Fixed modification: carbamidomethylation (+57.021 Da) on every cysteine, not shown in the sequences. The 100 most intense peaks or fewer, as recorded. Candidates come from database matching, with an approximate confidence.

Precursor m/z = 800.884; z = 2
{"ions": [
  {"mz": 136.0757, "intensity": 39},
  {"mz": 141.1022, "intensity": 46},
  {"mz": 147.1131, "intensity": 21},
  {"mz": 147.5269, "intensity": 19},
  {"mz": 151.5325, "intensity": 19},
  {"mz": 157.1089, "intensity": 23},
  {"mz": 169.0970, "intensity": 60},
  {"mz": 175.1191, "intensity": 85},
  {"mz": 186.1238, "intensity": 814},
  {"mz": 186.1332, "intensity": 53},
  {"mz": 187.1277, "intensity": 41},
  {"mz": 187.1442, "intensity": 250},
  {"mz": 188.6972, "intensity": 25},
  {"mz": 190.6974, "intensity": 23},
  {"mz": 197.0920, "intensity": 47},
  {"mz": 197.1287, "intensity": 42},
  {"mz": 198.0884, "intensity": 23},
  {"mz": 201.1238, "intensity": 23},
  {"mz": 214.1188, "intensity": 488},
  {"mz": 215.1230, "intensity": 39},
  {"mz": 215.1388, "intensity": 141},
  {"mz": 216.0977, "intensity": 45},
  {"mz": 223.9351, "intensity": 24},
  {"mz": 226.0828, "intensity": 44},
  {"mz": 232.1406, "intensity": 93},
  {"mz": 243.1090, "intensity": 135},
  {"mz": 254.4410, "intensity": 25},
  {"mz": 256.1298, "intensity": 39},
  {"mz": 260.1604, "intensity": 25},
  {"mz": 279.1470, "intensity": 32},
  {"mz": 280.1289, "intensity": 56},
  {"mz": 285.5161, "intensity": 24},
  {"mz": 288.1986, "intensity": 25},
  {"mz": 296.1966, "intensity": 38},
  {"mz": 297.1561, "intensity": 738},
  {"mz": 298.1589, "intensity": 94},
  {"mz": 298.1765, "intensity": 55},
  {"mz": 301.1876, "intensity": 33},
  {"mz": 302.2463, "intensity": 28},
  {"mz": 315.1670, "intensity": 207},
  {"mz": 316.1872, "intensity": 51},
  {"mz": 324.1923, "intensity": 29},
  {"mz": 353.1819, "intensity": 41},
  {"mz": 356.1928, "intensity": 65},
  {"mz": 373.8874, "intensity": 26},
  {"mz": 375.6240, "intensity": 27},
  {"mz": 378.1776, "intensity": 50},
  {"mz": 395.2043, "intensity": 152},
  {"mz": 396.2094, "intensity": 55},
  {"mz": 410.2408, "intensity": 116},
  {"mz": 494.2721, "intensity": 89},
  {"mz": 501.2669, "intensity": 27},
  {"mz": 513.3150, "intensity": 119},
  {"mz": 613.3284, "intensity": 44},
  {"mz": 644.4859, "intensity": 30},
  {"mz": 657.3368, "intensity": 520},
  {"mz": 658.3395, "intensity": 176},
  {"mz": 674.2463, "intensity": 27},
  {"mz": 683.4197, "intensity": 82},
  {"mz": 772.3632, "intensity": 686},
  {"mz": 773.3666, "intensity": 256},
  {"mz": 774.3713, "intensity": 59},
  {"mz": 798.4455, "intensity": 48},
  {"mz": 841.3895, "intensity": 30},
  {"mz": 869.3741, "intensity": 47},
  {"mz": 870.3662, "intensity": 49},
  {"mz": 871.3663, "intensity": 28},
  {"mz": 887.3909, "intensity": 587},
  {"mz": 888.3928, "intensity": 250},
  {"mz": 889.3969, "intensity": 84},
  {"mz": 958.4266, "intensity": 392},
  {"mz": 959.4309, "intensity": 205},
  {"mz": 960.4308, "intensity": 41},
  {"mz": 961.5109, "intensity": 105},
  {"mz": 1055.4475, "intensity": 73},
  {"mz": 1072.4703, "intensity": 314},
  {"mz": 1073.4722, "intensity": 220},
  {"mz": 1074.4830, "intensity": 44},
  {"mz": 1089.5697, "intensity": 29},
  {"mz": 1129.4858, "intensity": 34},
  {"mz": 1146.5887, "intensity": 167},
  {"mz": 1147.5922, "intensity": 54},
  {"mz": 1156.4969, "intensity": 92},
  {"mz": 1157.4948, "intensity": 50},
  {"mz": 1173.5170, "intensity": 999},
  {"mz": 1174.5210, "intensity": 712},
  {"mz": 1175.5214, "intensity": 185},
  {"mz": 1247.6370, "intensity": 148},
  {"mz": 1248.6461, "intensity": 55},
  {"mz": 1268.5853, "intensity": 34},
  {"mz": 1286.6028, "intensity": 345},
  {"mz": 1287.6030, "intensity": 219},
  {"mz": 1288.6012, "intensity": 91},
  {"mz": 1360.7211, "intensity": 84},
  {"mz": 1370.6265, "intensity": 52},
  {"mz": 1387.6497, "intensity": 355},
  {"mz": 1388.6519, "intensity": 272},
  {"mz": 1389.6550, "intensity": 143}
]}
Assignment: NVTITNAN(+0.98)DYVYGR
Reliability: 99%
Close rivals: none in contention
Modified residues: deamidation on N8; Elemental formula: C69H105N19O25; Monoisotopic mass: 1599.7529 Da; Backbone bonds with an ion: 12 of 13; Protein's organism: Flavobacterium johnsoniae; Observed mass: 1599.753 Da
Fragment annotation: 136.0757 imm. Y, 157.1089 y1-H2O, 175.1191 y1, 186.1238 a2, 187.1277 a2 iso1, 187.1442 internal-TI-CO, 197.0920 b2-NH3, 197.1287 internal-TI-H2O, 198.0884 internal-TN-H2O, 201.1238 internal-VT, 214.1188 b2, 215.1230 b2 iso1, 215.1388 internal-TI, 216.0977 internal-TN, 232.1406 y2, 297.1561 b3-H2O, 298.1589 b3-H2O iso1, 298.1765 internal-TIT-H2O, 315.1670 b3, 316.1872 internal-TIT, 378.1776 y3-NH3, 395.2043 y3, 396.2094 y3 iso1, 410.2408 b4-H2O, 494.2721 y4, 657.3368 y5, 658.3395 y5 iso1, 772.3632 y6, 773.3666 y6 iso1, 774.3713 y6 iso2, 869.3741 y7-H2O, 870.3662 y7-NH3, 871.3663 y7-NH3 iso1, 887.3909 y7, 888.3928 y7 iso1, 889.3969 y7 iso2, 958.4266 y8, 959.4309 y8 iso1, 960.4308 y8 iso2, 1055.4475 y9-NH3, 1072.4703 y9, 1073.4722 y9 iso1, 1074.4830 y9 iso2, 1156.4969 y10-NH3, 1157.4948 y10-NH3 iso1, 1173.5170 y10, 1174.5210 y10 iso1, 1175.5214 y10 iso2, 1268.5853 y11-H2O, 1286.6028 y11, 1287.6030 y11 iso1, 1288.6012 y11 iso2, 1370.6265 y12-NH3, 1387.6497 y12, 1388.6519 y12 iso1, 1389.6550 y12 iso2

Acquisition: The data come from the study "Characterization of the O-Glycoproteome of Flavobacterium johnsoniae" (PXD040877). The sample was taken from Flavobacterium johnsoniae UW101. Conditions of this sample: strain: UW101; extract: SDS-PAGE gel bands, trypsin digest. Digestion was done with trypsin. The instrument used was Orbitrap Fusion Lumos.